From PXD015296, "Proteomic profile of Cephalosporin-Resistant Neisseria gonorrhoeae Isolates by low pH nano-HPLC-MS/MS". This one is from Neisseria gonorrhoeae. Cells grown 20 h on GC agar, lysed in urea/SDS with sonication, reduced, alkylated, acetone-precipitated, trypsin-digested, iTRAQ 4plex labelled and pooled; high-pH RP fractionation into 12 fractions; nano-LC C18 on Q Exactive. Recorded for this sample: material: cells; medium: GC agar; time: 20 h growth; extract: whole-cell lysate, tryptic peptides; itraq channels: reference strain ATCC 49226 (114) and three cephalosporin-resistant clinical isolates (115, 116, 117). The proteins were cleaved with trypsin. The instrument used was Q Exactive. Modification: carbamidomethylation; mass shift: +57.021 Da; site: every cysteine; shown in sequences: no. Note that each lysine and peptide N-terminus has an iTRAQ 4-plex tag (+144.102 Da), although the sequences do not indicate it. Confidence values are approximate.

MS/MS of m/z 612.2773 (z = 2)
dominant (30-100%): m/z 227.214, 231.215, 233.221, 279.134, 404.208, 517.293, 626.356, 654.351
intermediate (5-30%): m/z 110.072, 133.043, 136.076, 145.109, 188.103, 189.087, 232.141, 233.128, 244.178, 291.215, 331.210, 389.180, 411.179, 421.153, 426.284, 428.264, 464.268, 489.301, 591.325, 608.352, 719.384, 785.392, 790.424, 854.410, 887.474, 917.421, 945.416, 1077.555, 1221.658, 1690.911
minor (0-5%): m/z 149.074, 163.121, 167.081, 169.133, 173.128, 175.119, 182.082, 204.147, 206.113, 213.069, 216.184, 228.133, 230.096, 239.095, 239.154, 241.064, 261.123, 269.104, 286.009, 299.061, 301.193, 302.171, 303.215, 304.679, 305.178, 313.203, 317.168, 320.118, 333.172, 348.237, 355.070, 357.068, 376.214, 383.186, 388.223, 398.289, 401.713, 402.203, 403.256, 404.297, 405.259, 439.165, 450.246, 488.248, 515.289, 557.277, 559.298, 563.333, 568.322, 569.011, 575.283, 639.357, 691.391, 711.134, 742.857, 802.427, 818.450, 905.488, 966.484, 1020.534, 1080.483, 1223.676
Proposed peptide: VCLHMCPY
Conf.: very strong
PTMs: only the fixed ones
Molecular formula: C50[13C]3H82N13[15N]O13S3
Theoretical neutral mass: 1222.5419 Da
Precursor error: -1.5 ppm
Backbone bonds with an ion: 7 of 7
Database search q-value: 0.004
Precursor neutral mass: 1222.540 Da
Termini: one end was not made by the enzyme
Order taken from the database: none
Assigned peaks: imm. H 110.072 | imm. C(cam) 133.043 | imm. Y 136.076 | intact tag 145.109 | y1 182.082 | a1 216.184 | b1 244.178 | y2-18 261.123 | y2 279.134 | a2 376.214 | b2 404.208 | internal CLH 411.179 | y3-18 421.153 | y3 439.165 | a3 489.301 | b3 517.293 | a4 626.356 | b4 654.351 | b5 785.392 | a6 917.421 | b6 945.416